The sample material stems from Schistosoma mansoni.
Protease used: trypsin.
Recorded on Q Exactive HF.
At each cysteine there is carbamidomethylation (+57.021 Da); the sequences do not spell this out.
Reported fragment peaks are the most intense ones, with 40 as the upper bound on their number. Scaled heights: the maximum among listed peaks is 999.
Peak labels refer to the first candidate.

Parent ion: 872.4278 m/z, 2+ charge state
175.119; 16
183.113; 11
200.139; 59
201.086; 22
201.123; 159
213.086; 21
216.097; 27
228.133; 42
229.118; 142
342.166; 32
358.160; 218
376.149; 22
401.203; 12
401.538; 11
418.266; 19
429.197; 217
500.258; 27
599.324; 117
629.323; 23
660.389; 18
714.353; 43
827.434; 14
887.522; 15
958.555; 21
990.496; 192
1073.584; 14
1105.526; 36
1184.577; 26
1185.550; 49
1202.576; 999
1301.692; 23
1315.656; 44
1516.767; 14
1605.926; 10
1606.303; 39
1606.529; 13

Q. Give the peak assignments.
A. y1 +R at 175.119, y4 +THS at 500.258, y5 +V at 599.324, y6 +D at 714.353, y7 +I at 827.434, y8 +Y at 990.496, y9 +D at 1105.526, y10 +P at 1202.576, y11 +I at 1315.656, b2 +DI at 229.118, b3 +E at 358.160, b4 +A at 429.197, y10-NH3 at 1185.550, a2 at 201.123, a4 at 401.203, EA internal at 201.086, PD internal at 213.086, PDY internal at 376.149

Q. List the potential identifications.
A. {"DIEAIPDYIDVTHSR": 0.99}
Likely interfering peptide: NLSQVEDANILETGLK, charge 2, m/z 872.46; its peaks: b2 at 228.133, y4 at 418.266, y6 at 660.389, y8 at 887.522, y9 at 958.555, y10 at 1073.584, y12 at 1301.692